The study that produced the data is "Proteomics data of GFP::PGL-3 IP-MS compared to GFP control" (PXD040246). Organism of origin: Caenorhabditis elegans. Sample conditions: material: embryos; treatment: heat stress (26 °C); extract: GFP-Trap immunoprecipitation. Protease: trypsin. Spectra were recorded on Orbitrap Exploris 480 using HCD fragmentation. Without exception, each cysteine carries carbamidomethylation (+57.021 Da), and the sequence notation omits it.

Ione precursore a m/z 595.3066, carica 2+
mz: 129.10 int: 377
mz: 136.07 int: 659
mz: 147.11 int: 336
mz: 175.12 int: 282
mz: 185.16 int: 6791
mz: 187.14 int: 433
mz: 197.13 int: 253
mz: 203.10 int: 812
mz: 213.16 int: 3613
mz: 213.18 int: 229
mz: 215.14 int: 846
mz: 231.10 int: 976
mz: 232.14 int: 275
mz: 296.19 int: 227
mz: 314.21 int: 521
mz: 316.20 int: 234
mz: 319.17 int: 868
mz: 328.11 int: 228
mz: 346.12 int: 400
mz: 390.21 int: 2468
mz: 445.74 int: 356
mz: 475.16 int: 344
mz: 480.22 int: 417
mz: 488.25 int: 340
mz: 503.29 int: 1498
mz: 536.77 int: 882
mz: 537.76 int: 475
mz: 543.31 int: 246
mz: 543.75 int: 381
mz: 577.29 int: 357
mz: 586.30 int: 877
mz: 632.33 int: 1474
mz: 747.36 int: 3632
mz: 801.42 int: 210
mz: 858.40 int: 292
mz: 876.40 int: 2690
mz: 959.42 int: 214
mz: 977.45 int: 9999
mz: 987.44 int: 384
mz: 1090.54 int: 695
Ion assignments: y1 (175.12), y2 (232.14), y3 (319.17), y4 (390.21), y5 (503.29), y6 (632.33), y7 (747.36), y8 (876.40), y9 (977.45), y10 (1090.54), b2 (213.16), b3 (314.21), y8-18 (858.40), y9-18^2 (480.22), y10-18^2 (536.77), b3-18 (296.19), a2 (185.16), precursor-18^2 (586.30), int(LT-28) (187.14), int(LT-18) (197.13), int(TE-28) (203.10), int(LT) (215.14), int(TE) (231.10), int(TED-18) (328.11), int(TED) (346.12), int(TEDE) (475.16)
Suggested sequence: VLTEDEIASGR - very strong, 99%
Mods: none
Mass error: +0.0 ppm
Matched intensity: 90%
Backbone bonds with an ion: 10 of 10
Precursor neutral mass: 1188.599 Da